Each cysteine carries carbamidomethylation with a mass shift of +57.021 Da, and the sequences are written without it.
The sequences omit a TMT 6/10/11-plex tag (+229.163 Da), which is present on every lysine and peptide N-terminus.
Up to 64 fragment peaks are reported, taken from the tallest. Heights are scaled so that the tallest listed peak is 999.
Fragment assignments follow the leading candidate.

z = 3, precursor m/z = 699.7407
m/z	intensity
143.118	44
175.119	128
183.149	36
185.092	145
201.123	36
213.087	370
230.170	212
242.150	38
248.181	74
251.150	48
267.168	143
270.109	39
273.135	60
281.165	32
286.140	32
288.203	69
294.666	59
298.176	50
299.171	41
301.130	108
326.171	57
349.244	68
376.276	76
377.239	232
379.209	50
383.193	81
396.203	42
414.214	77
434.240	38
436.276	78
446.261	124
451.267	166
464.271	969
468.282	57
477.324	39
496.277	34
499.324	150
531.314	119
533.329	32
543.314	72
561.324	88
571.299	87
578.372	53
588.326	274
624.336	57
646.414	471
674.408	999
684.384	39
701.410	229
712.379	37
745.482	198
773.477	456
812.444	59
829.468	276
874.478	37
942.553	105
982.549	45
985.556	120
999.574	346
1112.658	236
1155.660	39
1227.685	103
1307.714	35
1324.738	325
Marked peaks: 175.119 is y1, 288.203 is y2, 451.267 is y3, 588.326 is y4, 294.666 is y4²⁺, 701.410 is y5, 829.468 is y6, 942.553 is y7, 999.574 is y8, 1112.658 is y9, 1227.685 is y10, 1324.738 is y11, 377.239 is b1, 464.271 is b2, 561.324 is b3, 674.408 is b4, 773.477 is b5, 985.556 is b7, 1155.660 is b9, 434.240 is y3-NH3, 571.299 is y4-NH3, 684.384 is y5-NH3, 812.444 is y6-NH3, 982.549 is y8-NH3, 1307.714 is y11-NH3, 446.261 is b2-H2O, 543.314 is b3-H2O, 349.244 is a1, 436.276 is a2, 533.329 is a3, 646.414 is a4, 745.482 is a5, 185.092 is internal SP, 213.087 is internal PD, 242.150 is internal LQ, 251.150 is internal IH, 273.135 is internal HY-CO, 286.140 is internal DLG, 298.176 is internal SPI, 299.171 is internal GLQ, 301.130 is internal HY, 326.171 is internal PDL, 379.209 is internal QIH, 383.193 is internal PDLG, 414.214 is internal IHY, 496.277 is internal PDLGL, 624.336 is internal PDLGLQ, 230.170 is tag ion
Likeliest peptide: FSPIVPDLGLQIHYLR
Conf.: confident
Modified residues: only the fixed ones; Theoretical neutral mass: 2096.1985 Da; Precursor mass error: +0.8 ppm; Bond coverage: 15 of 15; Precursor neutral mass: 2096.200 Da; Stretches of unproven order: none

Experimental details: The sample under study is from Rattus norvegicus. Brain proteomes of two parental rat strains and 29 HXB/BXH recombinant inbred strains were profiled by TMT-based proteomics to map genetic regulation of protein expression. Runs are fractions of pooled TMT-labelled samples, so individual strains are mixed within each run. Experimental condition: material: whole brain. The proteins underwent trypsin digestion. Spectra from Orbitrap Fusion, fragmentation method HCD.